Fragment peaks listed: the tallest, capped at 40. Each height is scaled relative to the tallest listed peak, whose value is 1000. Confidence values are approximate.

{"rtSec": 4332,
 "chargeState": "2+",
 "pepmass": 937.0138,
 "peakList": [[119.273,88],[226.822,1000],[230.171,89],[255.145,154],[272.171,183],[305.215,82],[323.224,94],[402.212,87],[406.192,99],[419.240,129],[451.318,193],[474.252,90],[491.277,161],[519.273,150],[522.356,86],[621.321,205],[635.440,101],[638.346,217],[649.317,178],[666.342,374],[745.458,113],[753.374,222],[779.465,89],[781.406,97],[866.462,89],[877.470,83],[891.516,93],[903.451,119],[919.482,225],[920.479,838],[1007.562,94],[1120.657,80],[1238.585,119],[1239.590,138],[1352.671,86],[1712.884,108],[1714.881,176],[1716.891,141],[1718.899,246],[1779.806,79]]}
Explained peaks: b4 753.374, b3 638.346, y1 451.318, b9 isotope 1239.590, b9 1238.585, y3 635.440, y7 1007.562, b5 866.462, y2 522.356, cleaved tag 305.215, y8 1120.657
Leading candidate: (tmtpro)-DFADIEGADIAK(tmtpro)
Chance of being right: 95%
Molecular formula: C71[13C]14H135N15[15N]4O27 | Calculated monoisotopic mass: 1872.0126 Da | Error: +0.2 ppm | Cleavages seen: 6 of 11 | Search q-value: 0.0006 | Observed mass: 1872.013 Da

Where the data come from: Proteins were proteolysed with trypsin. Which instrument? Orbitrap Fusion Lumos.